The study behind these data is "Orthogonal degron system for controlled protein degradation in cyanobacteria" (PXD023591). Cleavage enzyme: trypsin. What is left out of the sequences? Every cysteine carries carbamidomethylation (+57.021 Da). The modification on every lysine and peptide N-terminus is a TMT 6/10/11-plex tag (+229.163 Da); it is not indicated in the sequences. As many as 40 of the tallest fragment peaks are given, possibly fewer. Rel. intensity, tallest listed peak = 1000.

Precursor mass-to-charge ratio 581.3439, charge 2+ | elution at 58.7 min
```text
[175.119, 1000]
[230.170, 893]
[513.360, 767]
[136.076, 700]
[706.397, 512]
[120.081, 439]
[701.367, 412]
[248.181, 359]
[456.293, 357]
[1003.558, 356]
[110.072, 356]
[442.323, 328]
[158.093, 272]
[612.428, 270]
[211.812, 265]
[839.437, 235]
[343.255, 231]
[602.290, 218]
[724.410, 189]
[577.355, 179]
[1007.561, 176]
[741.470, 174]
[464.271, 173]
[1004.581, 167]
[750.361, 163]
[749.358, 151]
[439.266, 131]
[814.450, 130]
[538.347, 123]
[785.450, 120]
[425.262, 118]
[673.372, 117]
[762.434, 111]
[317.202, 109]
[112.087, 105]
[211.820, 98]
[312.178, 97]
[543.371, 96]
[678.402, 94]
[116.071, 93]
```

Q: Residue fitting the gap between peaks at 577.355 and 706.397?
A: The gap equals 129.042 and corresponds to glutamate (E), which has a residue mass of 129.043.

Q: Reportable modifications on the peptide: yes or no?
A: No modification to report.

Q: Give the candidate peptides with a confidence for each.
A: FSIEPLAR - almost certain, 99%

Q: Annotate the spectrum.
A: 112.09 is R-NH3 immonium, 120.08 is F immonium, 158.09 is y1-NH3+, 175.12 is y1+, 230.17 is intact tag, 439.27 is y4-NH3+, 456.29 is y4+, 464.27 is b2+, 577.36 is b3+, 678.40 is a4+, 706.40 is b4+, 785.45 is y7+

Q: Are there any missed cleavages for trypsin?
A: The peptide contains none.